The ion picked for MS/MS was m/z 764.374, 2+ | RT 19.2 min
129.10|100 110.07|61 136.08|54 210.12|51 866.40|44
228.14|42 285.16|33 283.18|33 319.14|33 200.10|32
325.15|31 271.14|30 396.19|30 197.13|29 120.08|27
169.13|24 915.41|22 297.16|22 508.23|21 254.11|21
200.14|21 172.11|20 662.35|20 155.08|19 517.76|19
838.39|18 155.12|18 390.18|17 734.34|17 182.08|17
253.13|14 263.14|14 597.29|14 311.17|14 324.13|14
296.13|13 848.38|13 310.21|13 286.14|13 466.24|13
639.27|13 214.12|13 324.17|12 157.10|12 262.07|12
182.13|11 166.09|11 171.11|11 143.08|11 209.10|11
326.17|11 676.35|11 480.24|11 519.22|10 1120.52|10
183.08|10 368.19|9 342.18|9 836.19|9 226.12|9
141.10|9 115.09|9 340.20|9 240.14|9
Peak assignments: no assignments
Likeliest peptide: no confident match
Neutral mass: 1526.733 Da

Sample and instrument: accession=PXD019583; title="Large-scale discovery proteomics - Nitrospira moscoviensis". Origin (species): Nitrospira moscoviensis. Recorded for this sample: strain: M-1; genome: NZ_CP011801.1; material: cells; medium: NOB mineral salts medium with nitrite; setting: membrane bioreactor, steady state; extract: membrane protein fraction (DDM solubilised). Protein digestion was performed with chymotrypsin. Measured on Q Exactive.